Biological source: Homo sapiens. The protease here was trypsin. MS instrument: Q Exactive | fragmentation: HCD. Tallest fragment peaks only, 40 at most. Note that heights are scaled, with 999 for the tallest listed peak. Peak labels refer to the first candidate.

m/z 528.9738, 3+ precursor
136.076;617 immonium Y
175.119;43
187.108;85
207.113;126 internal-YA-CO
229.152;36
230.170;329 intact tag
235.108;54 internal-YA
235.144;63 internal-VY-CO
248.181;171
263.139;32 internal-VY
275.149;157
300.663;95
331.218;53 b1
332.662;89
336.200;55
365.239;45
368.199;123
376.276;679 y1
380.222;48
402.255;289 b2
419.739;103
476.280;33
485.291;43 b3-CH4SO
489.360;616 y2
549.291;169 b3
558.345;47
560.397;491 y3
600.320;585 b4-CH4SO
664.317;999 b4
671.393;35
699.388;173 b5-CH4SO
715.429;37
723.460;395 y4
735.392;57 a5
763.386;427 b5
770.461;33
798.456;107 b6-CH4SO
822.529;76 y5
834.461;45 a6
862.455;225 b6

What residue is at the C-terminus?
Lysine, symbol K.

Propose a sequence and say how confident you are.
- (tmt)-TAM(ox)DVVYALK(tmt) 99%

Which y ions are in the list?
y1, y2, y3, y4 and y5.

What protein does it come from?
Histone H4 (H4C1, P62805), residues 83 to 92.